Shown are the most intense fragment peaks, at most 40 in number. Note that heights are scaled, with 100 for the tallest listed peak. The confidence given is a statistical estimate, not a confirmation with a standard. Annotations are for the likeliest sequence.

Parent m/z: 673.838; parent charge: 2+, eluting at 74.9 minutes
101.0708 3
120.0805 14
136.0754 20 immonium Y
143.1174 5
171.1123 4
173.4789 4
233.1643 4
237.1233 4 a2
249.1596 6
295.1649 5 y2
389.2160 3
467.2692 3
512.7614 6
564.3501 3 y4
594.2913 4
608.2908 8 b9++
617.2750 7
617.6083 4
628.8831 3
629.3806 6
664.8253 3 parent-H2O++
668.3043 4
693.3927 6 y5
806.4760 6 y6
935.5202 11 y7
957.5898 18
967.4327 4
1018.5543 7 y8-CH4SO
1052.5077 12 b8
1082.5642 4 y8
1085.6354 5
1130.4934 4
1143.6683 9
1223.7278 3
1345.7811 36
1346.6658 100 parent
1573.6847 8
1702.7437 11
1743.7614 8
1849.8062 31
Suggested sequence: YTM[Oxidation]ELERLYL
Chance of being right: 0.99
Other contenders: n/a
PTMs: oxidation on M3
Chemical formula: C61H95N13O19S
Calculated mass: 1345.6588 Da
Bond coverage: 7 of 9
Protein: UDP-N-acetylglucosamine--peptide N-acetylglucosaminyltransferase 110 kDa subunit (OGT, O15294)
Precursor neutral mass: 1345.661 Da
Order not shown by the fragments: Y1-T2, R7-L8

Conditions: The material is from Homo sapiens. Recorded for this sample: run type: fraction series; strain: SK-N-MC expressing HLA-A*02:01; material: cells; health: Ewing sarcoma; treatment: untreated; extract: HLA class I peptides (bb7.2 immunoprecipitation); fraction: 5. These are peptides measured without any protease digest. Instrument of acquisition: Orbitrap Fusion.